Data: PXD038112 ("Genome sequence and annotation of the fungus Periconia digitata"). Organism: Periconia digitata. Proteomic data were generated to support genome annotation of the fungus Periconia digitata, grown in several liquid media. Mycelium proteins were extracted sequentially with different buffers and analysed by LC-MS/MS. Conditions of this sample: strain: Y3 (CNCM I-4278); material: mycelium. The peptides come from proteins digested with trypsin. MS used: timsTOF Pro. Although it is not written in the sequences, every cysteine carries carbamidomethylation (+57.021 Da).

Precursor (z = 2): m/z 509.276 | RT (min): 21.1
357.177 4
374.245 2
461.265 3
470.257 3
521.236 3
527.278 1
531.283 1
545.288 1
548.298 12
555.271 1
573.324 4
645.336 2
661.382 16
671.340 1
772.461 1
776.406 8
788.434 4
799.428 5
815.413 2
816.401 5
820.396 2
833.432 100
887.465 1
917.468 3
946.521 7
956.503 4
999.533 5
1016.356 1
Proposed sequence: ALGDISSLNK
Reliability: almost certain, 99%
PTMs: none
Calculated monoisotopic mass: 1016.5502 Da
From protein: Nuclear segregation protein (PDIGIT_LOCUS7696, A0A9W4UHY6)
Location: 156-165
Taxon: Periconia digitata
What each peak is: 357.177 [b4] | 374.245 [y3] | 461.265 [y4] | 470.257 [b5] | 531.283 [y5-NH3] | 548.298 [y5] | 661.382 [y6] | 776.406 [y7] | 815.413 [y8-H2O] | 816.401 [y8-NH3] | 833.432 [y8] | 946.521 [y9]